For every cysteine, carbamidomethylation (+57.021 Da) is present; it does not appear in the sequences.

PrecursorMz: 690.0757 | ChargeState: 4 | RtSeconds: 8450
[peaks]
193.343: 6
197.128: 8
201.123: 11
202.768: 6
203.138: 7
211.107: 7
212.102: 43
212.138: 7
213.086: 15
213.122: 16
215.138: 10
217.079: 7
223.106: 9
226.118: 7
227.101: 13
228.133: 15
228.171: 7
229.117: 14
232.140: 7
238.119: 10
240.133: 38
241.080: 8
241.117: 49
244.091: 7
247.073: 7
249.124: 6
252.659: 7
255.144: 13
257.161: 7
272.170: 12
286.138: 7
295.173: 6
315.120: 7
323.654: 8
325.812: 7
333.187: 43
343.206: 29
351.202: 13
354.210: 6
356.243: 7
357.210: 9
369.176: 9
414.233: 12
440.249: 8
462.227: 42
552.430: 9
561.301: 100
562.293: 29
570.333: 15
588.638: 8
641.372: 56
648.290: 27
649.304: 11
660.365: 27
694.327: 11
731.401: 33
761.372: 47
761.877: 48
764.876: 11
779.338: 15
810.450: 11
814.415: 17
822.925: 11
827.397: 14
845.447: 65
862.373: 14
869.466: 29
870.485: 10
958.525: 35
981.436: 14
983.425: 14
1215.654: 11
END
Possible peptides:
1. KQEDFMTTMDANEEKINAVVETGR at M+1 (confidence 90%)
Modifications: none
Theoretical neutral mass: 2755.2793 Da
Intensity explained: 46%
Protein match: Spectrin beta chain, non-erythrocytic 1 (SPTBN1, Q01082)
Location: 1210-1233
Neutral mass: 2756.274 Da (M+1 peak)
Assignments: VE-28 internal (201.123) | VE-18 internal (211.107) | y4-17^2+ (223.106) | IN internal (228.133) | VE internal (229.117) | y2 (232.140) | b2-17 (240.133) | NE internal (244.091) | MD internal (247.073) | b2 (257.161) | y3 (333.187) | b3-17 (369.176) | y4 (462.227) | y5 (561.301) | b5 (648.290) | y6 (660.365) | y7 (731.401) | b6 (779.338) | y15-17^2+ (814.415) | y15^2+ (822.925) | y8 (845.447) | b7-18 (862.373) | y9 (958.525) | b8 (981.436) | y11 (1215.654)

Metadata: Species of origin: Homo sapiens. Experimental condition: material: colon mucosa biopsy; clinical group: rheumatoid arthritis, gastrointestinal healthy; method: label-free LC-MS/MS, Q Exactive Plus, positive DDA. The sample was digested using trypsin. Fragmentation method: HCD.